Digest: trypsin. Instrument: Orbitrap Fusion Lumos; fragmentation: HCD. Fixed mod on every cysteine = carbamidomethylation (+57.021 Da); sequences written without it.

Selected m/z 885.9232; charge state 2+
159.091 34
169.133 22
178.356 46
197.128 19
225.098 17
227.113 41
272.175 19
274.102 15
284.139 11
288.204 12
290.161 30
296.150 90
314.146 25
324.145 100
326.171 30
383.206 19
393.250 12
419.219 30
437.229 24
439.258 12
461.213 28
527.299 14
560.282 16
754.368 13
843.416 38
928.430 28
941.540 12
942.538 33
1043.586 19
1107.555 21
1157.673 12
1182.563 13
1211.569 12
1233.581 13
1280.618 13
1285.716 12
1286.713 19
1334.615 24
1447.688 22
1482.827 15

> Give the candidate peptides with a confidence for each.
#1 HWITFNEPWVFSHA	99%

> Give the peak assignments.
227.11: y2 +HA, 314.15: y3 +S, 461.21: y4 +F, 560.28: y5 +V, 843.42: y7 +PW, 1233.58: y10 +FNE, 1334.62: y11 +T, 1447.69: y12 +I, 324.15: b2 +HW, 437.23: b3 +I, 928.43: b7, 1211.57: b9 +PW, 419.22: b3-H2O, 296.15: a2, 225.10: int SH, 284.14: int PW, 383.21: int PWV, 754.37: int PWVFSH, 159.09: W immonium

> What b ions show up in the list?
b2, b3, b7 and b9.

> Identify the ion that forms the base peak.
m/z 324.145 is labelled b2, which refers to the first 2 residues (HW), charge 1+.